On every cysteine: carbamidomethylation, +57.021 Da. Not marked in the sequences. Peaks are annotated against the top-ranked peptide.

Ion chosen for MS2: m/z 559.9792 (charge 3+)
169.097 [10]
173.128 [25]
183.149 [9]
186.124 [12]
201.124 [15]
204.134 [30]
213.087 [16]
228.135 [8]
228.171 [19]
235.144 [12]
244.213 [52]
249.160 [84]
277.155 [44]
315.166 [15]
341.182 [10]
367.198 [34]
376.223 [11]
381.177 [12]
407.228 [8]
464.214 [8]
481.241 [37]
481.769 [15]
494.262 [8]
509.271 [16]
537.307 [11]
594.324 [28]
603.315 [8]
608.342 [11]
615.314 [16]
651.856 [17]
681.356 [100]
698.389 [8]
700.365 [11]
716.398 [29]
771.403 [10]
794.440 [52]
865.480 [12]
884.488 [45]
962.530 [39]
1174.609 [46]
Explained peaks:
int. PA	169.097
int. LS-28	173.128
y2-18	186.124
int. LS	201.124
y2	204.134
int. PD	213.087
int. LN	228.135
int. VK	228.171
a2	249.160
b2	277.155
int. SLN	315.166
y6^2+	341.182
y3	367.198
b3	376.223
int. PDPA	381.177
b7^2+	407.228
y4-17	464.214
y4	481.241
y9^2+	481.769
int. PDPAL	494.262
y5	594.324
y12^2+	651.856
y6	681.356
b6-18	698.389
b6	716.398
y7	794.440
y8	865.480
b8	884.488
y9	962.530
y11	1174.609
Best hit: IYVKPDPALSLNYGK [0.99]
Molecular formula: C79H124N18O22
Mass error: +1.2 ppm
Intensity explained: 84%
Cleavages seen: 11 of 14
Organism: Entamoeba histolytica
Precursor neutral mass: 1676.916 Da
Order taken from the database: I1-Y2, P5-D6, G14-K15

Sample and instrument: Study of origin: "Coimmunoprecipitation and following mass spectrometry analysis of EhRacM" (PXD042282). Sample: Entamoeba histolytica HM-1:IMSS. Sample conditions: strain: HM-1:IMSS; material: trophozoites; genotype: HA-EhRacM overexpression; treatment: DSP crosslinking; medium: BIS medium; extract: anti-HA co-immunoprecipitation eluate. Digest: trypsin. Mass spectrometer used: Orbitrap Fusion Lumos.